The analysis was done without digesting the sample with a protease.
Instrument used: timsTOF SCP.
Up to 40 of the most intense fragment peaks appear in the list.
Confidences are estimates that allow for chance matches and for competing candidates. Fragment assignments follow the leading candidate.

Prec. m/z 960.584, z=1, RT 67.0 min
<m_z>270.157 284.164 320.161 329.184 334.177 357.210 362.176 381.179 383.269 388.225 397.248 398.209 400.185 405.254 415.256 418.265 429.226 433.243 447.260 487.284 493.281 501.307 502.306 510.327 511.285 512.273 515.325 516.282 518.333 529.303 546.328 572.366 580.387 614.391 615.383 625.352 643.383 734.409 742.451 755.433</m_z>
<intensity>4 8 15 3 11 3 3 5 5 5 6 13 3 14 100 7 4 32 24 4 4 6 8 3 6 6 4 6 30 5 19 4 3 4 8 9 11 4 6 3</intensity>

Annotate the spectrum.
internal-PVS 284.164 | internal-YGV 320.161 | internal-LYG 334.177 | y4-H2O+ 397.248 | y4+ 415.256 | internal-LYGV 433.243 | b4+ 447.260 | a5+ 518.333 | b5+ 546.328 | a6+ 615.383 | b6+ 643.383 | y7+ 734.409 | b7+ 742.451

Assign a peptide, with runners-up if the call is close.
1. LLYGVPVSL - 95%
2. LIGYVPSVI - 5%

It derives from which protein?
Fatty-acid amide hydrolase 1 (FAAH, O00519), residues 133 to 141.

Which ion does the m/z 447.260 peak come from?
Ion b4+ is the peak at m/z 447.260: the first 4 residues (LLYG), charge 1+.

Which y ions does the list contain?
y4 and y7.